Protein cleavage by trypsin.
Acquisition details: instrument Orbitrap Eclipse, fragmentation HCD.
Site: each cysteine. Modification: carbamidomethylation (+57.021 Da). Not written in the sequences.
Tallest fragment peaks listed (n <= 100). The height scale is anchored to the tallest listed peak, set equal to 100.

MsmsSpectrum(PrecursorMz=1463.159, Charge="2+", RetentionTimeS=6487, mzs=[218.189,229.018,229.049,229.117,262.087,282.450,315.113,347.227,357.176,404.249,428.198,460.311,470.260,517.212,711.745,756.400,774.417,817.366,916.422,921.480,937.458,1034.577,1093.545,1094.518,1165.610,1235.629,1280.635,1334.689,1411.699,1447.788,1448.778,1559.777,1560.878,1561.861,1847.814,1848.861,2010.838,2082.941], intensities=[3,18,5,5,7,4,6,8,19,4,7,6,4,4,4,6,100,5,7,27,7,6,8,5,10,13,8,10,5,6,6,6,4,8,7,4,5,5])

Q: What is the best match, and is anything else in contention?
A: VEQLCSGAAYCQFMDMLFPGCISLK [0.99]

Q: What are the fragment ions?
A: 229.117 (b2); 315.113 (internal PGC); 347.227 (y3); 357.176 (b3); 428.198 (internal PGCI); 460.311 (y4); 470.260 (b4); 756.400 (y7-H2O); 774.417 (y7); 916.422 (b9); 921.480 (y8); 1034.577 (y9); 1165.610 (y10); 1280.635 (y11); 1411.699 (y12)

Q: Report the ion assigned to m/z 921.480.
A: For m/z 921.480, the assignment is y8: the last 8 residues (FPGCISLK), charge 1+.

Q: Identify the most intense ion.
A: m/z 774.417 represents y7, namely the last 7 residues (PGCISLK), charge 1+.

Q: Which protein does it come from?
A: Microtubule-associated protein RP/EB family member 2 (MAPRE2, Q15555), residues 78 to 102.

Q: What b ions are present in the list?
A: b2, b3, b4 and b9.